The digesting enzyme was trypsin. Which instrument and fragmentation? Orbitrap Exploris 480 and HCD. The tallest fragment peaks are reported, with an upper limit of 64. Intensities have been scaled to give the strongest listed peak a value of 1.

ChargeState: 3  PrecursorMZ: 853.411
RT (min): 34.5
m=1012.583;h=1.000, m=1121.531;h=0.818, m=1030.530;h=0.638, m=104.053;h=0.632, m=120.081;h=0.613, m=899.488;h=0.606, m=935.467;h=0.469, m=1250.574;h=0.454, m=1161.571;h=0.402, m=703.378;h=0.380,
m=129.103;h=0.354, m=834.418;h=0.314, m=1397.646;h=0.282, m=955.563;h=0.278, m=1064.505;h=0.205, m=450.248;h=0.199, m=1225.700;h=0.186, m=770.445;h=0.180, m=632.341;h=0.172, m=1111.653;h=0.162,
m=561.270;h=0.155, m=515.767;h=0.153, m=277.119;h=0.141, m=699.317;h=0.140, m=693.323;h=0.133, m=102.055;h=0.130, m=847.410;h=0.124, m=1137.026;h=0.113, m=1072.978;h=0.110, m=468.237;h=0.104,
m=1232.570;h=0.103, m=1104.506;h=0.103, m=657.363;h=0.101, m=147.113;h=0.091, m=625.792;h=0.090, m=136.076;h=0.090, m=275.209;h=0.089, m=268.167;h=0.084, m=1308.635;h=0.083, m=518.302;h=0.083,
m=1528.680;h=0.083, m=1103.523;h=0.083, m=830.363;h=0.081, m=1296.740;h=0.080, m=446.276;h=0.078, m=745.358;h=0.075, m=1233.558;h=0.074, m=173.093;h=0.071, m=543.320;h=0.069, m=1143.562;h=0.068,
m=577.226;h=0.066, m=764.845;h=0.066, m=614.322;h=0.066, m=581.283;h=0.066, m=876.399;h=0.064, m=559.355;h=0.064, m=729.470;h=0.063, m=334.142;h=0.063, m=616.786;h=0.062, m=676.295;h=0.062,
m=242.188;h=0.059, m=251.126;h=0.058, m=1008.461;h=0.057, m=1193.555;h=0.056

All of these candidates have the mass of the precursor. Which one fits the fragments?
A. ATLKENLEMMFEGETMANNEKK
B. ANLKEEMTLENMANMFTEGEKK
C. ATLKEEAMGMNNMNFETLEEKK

Select A (ATLKENLEMMFEGETMANNEKK). Series b and y, matched ions: 31 for A, 6 for B and 8 for C.

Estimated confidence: 99%
Matched peaks:
102.055: immonium E
104.053: immonium M
120.081: immonium F
129.103: y1-H2O
147.113: y1
173.093: b2
242.188: internal LK
268.167: b3-H2O
275.209: y2
277.119: internal FE
334.142: internal FEG
450.248: b8(2+)
468.237: y8(2+)
515.767: b9(2+)
543.320: b5
561.270: y10(2+)
581.283: b10(2+)
616.786: y11-H2O(2+)
625.792: y11(2+)
632.341: y5
657.363: b6
703.378: y6
764.845: y13(2+)
770.445: b7
830.363: y14(2+)
834.418: y7
847.410: p-H2O(3+)
899.488: b8
935.467: y8
1008.461: y17(2+)
1030.530: b9
1064.505: y9
1072.978: y18(2+)
1103.523: y10-H2O
1104.506: y10-NH3
1121.531: y10
1137.026: y19(2+)
1143.562: b10-H2O
1161.571: b10
1193.555: y20(2+)
1232.570: y11-H2O
1233.558: y11-NH3
1250.574: y11
1308.635: b11
1397.646: y12
1528.680: y13
Likely co-fragmented peptide: ASSYANVGPEGILGLTR/2 at m/z 852.96, with y4 446.276, y5 559.355, b7 693.323, y7 729.470, y9 955.563, y10 1012.583, y11 1111.653, y12 1225.700, y13 1296.740